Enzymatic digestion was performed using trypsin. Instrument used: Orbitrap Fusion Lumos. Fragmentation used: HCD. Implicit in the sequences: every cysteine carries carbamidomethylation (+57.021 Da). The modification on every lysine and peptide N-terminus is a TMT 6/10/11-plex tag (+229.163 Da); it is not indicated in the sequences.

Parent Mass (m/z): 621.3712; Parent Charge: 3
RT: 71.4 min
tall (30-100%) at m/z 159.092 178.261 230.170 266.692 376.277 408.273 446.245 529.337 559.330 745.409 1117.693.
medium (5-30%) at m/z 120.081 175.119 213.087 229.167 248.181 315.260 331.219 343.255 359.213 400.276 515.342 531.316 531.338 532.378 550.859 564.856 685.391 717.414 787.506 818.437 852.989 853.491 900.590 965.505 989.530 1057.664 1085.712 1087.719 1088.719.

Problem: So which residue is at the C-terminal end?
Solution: Arginine (R)

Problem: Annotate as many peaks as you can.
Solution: y1 at 175.119, y2 at 532.378, y2 2+ at 266.692, y7 at 1117.693, b1 at 359.213, b2 at 446.245, b3 at 559.330, b4 at 745.409, b6 at 989.530, a1 at 331.219, a3 at 531.338, a4 at 717.414, immonium F at 120.081, immonium W at 159.092, cleaved tag at 230.170

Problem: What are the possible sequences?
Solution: ESLWPFLIDKR
Confidence: high, 99%
Next best: n/a

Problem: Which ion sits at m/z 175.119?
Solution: The ion y1 gives the peak at m/z 175.119; it corresponds to the last residue (R), charge 1+.

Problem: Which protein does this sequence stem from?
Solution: Methionine adenosyltransferase 2 subunit beta (I79_007221, G3H9Y8), residues 826 to 836; number of other genes with the same peptide: 1.

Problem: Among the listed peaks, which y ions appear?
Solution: y1, y2 and y7.